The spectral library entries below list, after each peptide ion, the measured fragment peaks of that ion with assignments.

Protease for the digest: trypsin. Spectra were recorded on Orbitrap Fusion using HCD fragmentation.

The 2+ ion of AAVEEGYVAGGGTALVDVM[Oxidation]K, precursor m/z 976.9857
1. 173.462 ... 100
2. 175.118 ... 20
3. 197.128 ... 14
4. 229.117 ... 13
5. 241.081 ... 10
6. 242.149 ... 18 b3
7. 258.107 ... 12
8. 272.124 ... 10
9. 283.143 ... 10
10. 294.148 ... 19 y2
11. 300.155 ... 11 int(AVE)
12. 316.112 ... 11 int(EEG)
13. 325.186 ... 15
14. 343.197 ... 13 a4
15. 356.107 ... 11
16. 371.192 ... 22 b4
17. 382.208 ... 13
18. 393.216 ... 11 y3
19. 444.245 ... 19 y4-CH4SO
20. 508.242 ... 29 y4
21. 548.317 ... 11
22. 607.312 ... 14 y5
23. 628.336 ... 17
24. 692.327 ... 23 a7
25. 720.318 ... 13 b7
26. 942.518 ... 10 y10-CH4SO
27. 974.517 ... 31
28. 999.541 ... 18 y11-CH4SO
29. 1063.541 ... 29 y11
30. 1067.562 ... 14
31. 1070.581 ... 16 y12-CH4SO
32. 1131.567 ... 20
33. 1134.578 ... 38 y12
34. 1137.589 ... 10
35. 1169.649 ... 11 y13-CH4SO
36. 1233.647 ... 19 y13
37. 1236.654 ... 12
38. 1448.773 ... 10
39. 1453.738 ... 14 y15
40. 1512.761 ... 14
Chance of being right: 0.99

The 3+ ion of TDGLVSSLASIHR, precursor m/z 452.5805
1. 120.081 ... 100
2. 129.066 ... 8
3. 129.102 ... 21
4. 130.086 ... 11
5. 132.102 ... 13
6. 136.076 ... 22
7. 143.118 ... 29
8. 147.113 ... 19
9. 171.076 ... 15
10. 171.113 ... 11
11. 173.128 ... 26
12. 175.119 ... 28 y1
13. 187.144 ... 16
14. 189.087 ... 13 a2
15. 199.180 ... 16
16. 201.123 ... 20
17. 217.082 ... 15 b2
18. 219.134 ... 11
19. 233.165 ... 67
20. 260.197 ... 12
21. 261.160 ... 22
22. 274.103 ... 12 b3
23. 286.139 ... 8 int(DGL)
24. 312.177 ... 10 y2
25. 317.218 ... 10
26. 430.302 ... 10
27. 435.333 ... 11
28. 512.293 ... 22 y4
29. 530.304 ... 33
30. 559.344 ... 9
31. 583.330 ... 30 y5
32. 632.359 ... 15
33. 643.388 ... 69
34. 647.401 ... 20
35. 696.414 ... 8 y6
36. 706.415 ... 9
37. 731.429 ... 10
38. 756.471 ... 12
39. 783.445 ... 14 y7
40. 870.477 ... 28 y8
Chance of being right: 0.99